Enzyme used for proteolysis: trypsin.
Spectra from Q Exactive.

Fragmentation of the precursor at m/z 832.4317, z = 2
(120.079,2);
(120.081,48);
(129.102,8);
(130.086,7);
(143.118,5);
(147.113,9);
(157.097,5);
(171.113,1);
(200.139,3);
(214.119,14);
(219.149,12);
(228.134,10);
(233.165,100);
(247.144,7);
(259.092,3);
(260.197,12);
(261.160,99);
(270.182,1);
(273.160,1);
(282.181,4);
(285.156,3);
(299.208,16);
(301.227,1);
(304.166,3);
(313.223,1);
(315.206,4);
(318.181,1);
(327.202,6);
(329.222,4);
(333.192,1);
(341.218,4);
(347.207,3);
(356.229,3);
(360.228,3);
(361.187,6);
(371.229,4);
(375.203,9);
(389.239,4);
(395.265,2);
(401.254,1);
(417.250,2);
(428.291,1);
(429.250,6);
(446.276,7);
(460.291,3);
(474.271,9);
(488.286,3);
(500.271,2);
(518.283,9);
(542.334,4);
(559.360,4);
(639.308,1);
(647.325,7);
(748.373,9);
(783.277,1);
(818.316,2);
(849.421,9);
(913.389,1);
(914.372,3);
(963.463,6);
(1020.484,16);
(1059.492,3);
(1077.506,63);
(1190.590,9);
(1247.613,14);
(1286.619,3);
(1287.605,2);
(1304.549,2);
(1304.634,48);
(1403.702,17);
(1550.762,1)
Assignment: IFVGGLGGNTTEEELK (confidence 99%)
Modified residues: none
Calculated mass: 1662.8465 Da
Mass error: +1.4 ppm
Matched intensity: 86%
Cleavages seen: 15 of 15
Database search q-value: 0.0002
Observed mass: 1662.849 Da
Residues whose order the peaks leave open: none
Peak assignments: 233.165 a2, 261.160 b2, 1077.506 y10, 1304.634 y13, 120.081 imm(F), 1403.702 y14, 1020.484 y9, 214.119 internal VGG, 1247.613 y12, 219.149 internal FV-28, 260.197 y2, 228.134 internal GGL, 474.271 b5, 748.373 y6, 849.421 y7, 147.113 y1, 518.283 y4, 1190.590 y11, 129.102 y1-18, 446.276 a5, 647.325 y5, 130.086 y1-17, 247.144 internal FV, 963.463 y8, 327.202 internal VGGL, 361.187 internal FVGG, 143.118 internal GL-28, 157.097 internal VG, 389.239 y3, 371.229 y3-18, 360.228 b3, 304.166 internal FVG, 1286.619 y13-18, 285.156 internal GGLG, 259.092 internal EE, 1059.492 y10-18, 500.271 y4-18, 417.250 b4, 1287.605 y13-17, 171.113 internal GL, 1550.762 y15